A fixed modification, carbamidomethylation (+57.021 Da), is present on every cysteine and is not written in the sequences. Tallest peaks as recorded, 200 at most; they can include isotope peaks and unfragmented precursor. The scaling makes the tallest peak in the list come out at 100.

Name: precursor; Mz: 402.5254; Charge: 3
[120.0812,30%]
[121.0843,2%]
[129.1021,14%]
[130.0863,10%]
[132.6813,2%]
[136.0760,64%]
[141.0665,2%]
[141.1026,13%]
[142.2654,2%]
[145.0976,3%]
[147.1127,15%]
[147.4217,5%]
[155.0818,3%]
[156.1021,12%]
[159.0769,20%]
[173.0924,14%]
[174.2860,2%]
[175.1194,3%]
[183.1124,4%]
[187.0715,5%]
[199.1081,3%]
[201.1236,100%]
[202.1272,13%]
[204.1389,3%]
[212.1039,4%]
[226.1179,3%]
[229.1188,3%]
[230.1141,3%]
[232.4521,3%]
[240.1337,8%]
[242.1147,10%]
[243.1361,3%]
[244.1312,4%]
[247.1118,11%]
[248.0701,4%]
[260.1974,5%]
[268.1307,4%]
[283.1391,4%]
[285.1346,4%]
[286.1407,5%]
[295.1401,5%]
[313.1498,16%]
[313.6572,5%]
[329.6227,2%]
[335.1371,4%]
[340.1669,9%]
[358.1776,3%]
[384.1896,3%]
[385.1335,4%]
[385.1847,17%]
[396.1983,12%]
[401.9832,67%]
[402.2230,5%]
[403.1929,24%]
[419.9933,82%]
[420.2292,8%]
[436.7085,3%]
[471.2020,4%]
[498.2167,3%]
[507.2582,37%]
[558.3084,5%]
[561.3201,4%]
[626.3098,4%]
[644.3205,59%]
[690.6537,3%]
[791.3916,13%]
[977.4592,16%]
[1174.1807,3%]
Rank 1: DIDAFHSCLK
Match probability: 99%
Competing matches: none
Mods: only the fixed ones; Monoisotopic mass: 1204.5547 Da; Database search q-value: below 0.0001; Species: Trichoplusia ni; Measured neutral mass: 1204.554 Da
Peaks accounted for: 147.1127 y1, 260.1974 y2, 420.2292 y3, 507.2582 y4, 644.3205 y5, 791.3916 y6, 396.1983 y6(2+), 977.4592 y8, 229.1188 b2, 129.1021 y1-18, 130.0863 y1-17, 626.3098 y5-18, 313.6572 y5-18(2+), 201.1236 a2, 159.0769 int. DA-28, 187.0715 int. DA, 248.0701 int. SC, 285.1346 int. FH, 471.2020 int. DAFH, 498.2167 int. HSCL, 120.0812 imm F, 121.0843 imm F iso1, 202.1272 a2 iso1

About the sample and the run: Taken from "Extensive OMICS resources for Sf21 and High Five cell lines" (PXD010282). Organisms in this study: Spodoptera frugiperda and Trichoplusia ni. Sample conditions: strain: High Five; material: cells; extract: tryptic peptides, high pH reversed-phase prefractionated; method: MaxQuant Andromeda peak list, HCD FTMS. The proteins underwent trypsin digestion. Fragment peaks have been charge-reduced to 1+ wherever their charge could be determined.